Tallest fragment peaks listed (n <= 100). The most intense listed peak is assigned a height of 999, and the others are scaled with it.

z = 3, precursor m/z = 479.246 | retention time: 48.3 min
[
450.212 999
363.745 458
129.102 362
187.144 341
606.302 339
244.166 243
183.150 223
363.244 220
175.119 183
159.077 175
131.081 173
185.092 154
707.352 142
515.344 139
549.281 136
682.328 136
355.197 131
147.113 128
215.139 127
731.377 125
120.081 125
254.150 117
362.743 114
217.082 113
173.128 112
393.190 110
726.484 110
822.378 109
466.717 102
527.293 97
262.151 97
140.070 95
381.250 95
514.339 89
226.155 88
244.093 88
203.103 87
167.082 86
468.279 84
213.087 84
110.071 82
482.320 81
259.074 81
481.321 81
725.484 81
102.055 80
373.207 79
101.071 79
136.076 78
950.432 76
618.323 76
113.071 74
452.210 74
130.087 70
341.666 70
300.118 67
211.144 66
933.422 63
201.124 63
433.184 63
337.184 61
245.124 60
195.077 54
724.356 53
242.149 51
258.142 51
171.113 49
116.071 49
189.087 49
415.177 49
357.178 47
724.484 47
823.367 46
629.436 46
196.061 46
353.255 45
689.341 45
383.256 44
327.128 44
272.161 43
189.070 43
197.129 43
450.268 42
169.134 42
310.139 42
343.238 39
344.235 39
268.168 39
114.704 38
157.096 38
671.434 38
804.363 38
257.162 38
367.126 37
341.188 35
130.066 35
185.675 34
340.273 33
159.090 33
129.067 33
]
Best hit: GTITIQDTGVGMSR, probability 0.99
Elemental formula: C58H102N18O22S
Calculated mass: 1434.7137 Da
Intensity explained: 37%
Cleavages seen: 12 of 13
Source protein: Heat shock protein 75 kDa, mitochondrial (TRAP1, Q2TBI4)
Species: Bos taurus
Stretches of unproven order: G1-T2
Fragment matches:
immonium Q	101.071
a2	131.081
b2	159.077
y1	175.119
a3	244.166
y2-NH3	245.124
b3-H2O	254.150
internal-TGV	258.142
y2	262.151
b3	272.161
b4-H2O	355.197
internal-IQD	357.178
b4	373.207
y3	393.190
y4-NH3	433.184
y4	450.212
y9-H2O^2	466.717
b5-H2O	468.279
y5	549.281
y6	606.302
y7-H2O	689.341
y7	707.352
y8-H2O	804.363
y8	822.378
y9	950.432

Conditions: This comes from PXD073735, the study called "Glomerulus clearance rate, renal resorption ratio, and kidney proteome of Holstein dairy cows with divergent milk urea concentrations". The sample material stems from Bos taurus. Recorded for this sample: strain: German Holstein; material: kidney cortex and medulla; medium: total mixed ration, 15% crude protein. Protease used: trypsin. Which instrument? Q Exactive HF.